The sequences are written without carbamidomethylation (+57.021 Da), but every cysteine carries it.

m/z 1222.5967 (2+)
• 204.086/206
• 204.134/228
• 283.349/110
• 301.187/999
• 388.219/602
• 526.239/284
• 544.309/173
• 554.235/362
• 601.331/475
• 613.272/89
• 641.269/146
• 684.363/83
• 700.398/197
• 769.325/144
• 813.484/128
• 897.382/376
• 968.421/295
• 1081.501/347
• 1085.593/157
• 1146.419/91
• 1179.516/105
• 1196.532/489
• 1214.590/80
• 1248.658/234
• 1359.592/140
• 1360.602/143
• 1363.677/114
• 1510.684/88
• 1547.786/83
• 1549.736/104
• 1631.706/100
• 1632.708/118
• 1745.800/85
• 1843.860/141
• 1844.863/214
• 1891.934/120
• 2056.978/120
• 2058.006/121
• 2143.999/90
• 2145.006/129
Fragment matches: 204.134 is y2 +GK, 301.187 is y3 +P, 388.219 is y4 +S, 544.309 is y6 +GV, 601.331 is y7 +G, 700.398 is y8 +V, 813.484 is y9 +L, 1085.593 is y12 +GSQ, 1248.658 is y13 +Y, 1363.677 is y14 +D, 554.235 is b5, 641.269 is b6 +S, 769.325 is b7 +Q, 897.382 is b8 +Q, 968.421 is b9 +A, 1081.501 is b10 +L, 1196.532 is b11 +D, 1359.592 is b12 +Y, 1631.706 is b15 +GSQ, 1843.860 is b17 +LV, 2056.978 is b20 +GGV, 2143.999 is b21 +S, 1179.516 is b11-NH3, 526.239 is a5, 613.272 is a6, 1360.602 is b12 isotope, 1632.708 is b15 isotope, 1844.863 is b17 isotope, 2145.006 is b21 isotope
Top candidate: [-17.0265]-QGTFHSQQALDYGSQLVGGVSPGK, very high
Intensity explained: 86%; Bond coverage: 15 of 23; Precursor neutral mass: 2443.179 Da; Order not fixed by the main ion series: Q1-H5, G13-Q15, G19-V20, G23-K24

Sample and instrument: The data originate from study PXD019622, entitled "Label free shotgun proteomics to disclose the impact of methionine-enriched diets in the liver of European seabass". The sample material stems from Dicentrarchus labrax. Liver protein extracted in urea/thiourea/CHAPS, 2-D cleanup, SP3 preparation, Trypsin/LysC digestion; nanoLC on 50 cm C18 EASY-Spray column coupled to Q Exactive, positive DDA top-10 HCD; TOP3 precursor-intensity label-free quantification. Sample details: material: liver; time: 85 days of feeding. Proteolysis was carried out with trypsin. Note that the instrument was Q Exactive.